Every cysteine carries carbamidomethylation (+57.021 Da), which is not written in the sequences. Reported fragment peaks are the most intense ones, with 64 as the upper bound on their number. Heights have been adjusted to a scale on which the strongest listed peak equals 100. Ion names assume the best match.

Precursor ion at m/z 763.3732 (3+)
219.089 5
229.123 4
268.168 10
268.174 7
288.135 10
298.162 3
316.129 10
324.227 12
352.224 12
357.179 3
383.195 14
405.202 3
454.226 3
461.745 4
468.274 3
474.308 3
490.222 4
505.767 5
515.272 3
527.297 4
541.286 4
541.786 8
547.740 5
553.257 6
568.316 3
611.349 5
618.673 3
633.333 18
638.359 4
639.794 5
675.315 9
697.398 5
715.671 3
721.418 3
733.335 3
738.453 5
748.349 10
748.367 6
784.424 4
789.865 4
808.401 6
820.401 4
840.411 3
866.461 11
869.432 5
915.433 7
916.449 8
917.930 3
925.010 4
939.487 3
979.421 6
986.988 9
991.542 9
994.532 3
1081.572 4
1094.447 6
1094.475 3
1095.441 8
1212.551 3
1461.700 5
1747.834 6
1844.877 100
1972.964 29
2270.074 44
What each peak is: y17 at 1844.88; y18 at 1972.96; y5 at 633.33; int. PAVD at 383.20; a2 at 288.14; b2 at 316.13; int. PAV at 268.17; y12++ at 675.32; y18++ at 986.99; y6 at 748.37; y16 at 1747.83; y8 at 979.42; y9 at 1094.45; b7-H2O at 808.40; b9++ at 505.77; y11++ at 639.79; y9++ at 547.74; b8-NH3++ at 461.75; b4 at 541.29; b10 at 1081.57; y8++ at 490.22; b7-NH3++ at 405.20; b8 at 939.49
Suggested sequence: EWKPAVDLAAIDCAN[+0.9840]ESNRK
Confidence: 98%
Could also be: none found
Modified residues: deamidation on N15 | Calculated monoisotopic mass: 2287.0903 Da | Error: +3.3 ppm | Intensity explained: 53% | Backbone bonds with an ion: 10 of 19 | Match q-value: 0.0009 | Precursor neutral mass: 2287.098 Da | Residues the ladder does not order: E1-W2, A5-L8, C13-A14, E16-K20

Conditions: The sample: extract: PBS wash with protease inhibitors. The peptides result from digestion with trypsin. Data were collected on timsTOF Pro.